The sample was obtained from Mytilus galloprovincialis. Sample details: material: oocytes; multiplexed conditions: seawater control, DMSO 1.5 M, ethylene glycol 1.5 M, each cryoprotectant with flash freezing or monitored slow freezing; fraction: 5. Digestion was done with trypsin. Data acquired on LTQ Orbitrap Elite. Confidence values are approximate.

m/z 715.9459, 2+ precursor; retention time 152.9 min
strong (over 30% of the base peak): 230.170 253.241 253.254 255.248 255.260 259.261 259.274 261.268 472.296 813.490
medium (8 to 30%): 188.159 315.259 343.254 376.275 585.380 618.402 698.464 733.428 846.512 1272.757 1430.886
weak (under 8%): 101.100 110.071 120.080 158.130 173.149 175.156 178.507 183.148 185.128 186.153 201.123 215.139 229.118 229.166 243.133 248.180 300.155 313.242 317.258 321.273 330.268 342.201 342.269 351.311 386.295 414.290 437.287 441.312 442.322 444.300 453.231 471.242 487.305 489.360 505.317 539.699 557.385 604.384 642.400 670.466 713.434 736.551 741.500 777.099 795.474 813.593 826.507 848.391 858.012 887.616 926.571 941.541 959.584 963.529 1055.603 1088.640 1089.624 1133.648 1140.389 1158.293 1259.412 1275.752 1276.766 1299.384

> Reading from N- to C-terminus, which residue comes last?
Lysine, i.e. K.

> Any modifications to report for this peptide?
Yes. Modification(s): a TMT 6/10/11-plex tag on the N-terminus and a TMT 6/10/11-plex tag on K8.

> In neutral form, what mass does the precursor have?
That works out to 1429.877 Da: (m/z − 1.00728) × 2.

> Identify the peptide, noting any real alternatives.
1. (tmt)-IELLDLEK(tmt) (0.99)

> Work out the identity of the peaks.
230.170: cleaved tag
315.259: a(1)
342.201: internal LLD
343.254: b(1)
376.275: y(1)
444.300: a(2)
471.242: internal ELLD
472.296: b(2)
487.305: y(2)-18
505.317: y(2)
557.385: a(3)
585.380: b(3)
618.402: y(3)
670.466: a(4)
698.464: b(4)
733.428: y(4)
795.474: b(5)-18
813.490: b(5)
846.512: y(5)
926.571: b(6)
1088.640: y(7)
1430.886: p

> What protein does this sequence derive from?
Large ribosomal subunit protein uL16m (MGAL_10B023584, A0A8B6FBJ4), residues 172 to 179.

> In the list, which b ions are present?
b1, b2, b3, b4, b5 and b6.